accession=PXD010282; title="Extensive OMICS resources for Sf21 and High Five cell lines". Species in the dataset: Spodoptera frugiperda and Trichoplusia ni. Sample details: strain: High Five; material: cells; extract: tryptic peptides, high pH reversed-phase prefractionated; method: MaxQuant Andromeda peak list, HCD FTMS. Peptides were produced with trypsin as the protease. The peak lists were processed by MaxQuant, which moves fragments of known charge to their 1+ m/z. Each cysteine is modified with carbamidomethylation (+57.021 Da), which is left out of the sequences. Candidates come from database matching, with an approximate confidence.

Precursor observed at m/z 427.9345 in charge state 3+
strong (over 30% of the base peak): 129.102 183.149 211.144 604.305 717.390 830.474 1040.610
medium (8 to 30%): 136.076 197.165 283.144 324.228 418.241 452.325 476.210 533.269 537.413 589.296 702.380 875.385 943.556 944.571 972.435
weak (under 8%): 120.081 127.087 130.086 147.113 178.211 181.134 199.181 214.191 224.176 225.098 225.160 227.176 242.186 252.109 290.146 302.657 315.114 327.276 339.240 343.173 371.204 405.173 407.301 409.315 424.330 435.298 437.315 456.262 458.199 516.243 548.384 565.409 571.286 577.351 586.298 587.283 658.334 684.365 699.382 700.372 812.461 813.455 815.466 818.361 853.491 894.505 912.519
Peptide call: KIPILLADRDK
Assignment confidence: 0.99
PTMs: none | Calculated mass: 1280.7816 Da | Mass error: +0.0 ppm | Bond coverage: 9 of 10 | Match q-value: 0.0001 | Organism: Trichoplusia ni
Ion assignments: y1-H2O+ = 129.102, y1-NH3+ = 130.086, y1+ = 147.113, int(IP-CO) = 183.149, int(IL-CO) = 199.181, int(IP) = 211.144, a2+ = 214.191, b2-H2O+ = 224.176, b2-NH3+ = 225.160, int(IL) = 227.176, b2+ = 242.186, y5++ = 302.657, int(IPI) = 324.228, b3+ = 339.240, int(ADR) = 343.173, y3+ = 418.241, a4+ = 424.330, b4-NH3+ = 435.298, int(IPIL) = 437.315, b4+ = 452.325, int(ADRD) = 458.199, y4-NH3+ = 516.243, y4+ = 533.269, a5+ = 537.413, b5-NH3+ = 548.384, b5+ = 565.409, y10++ = 577.351, y5-H2O+ = 586.298, y5-NH3+ = 587.283, y5+ = 604.305, y6-H2O+ = 699.382, y6+ = 717.390, y7-H2O+ = 812.461, y7-NH3+ = 813.455, y7+ = 830.474, y8+ = 943.556, y9+ = 1040.610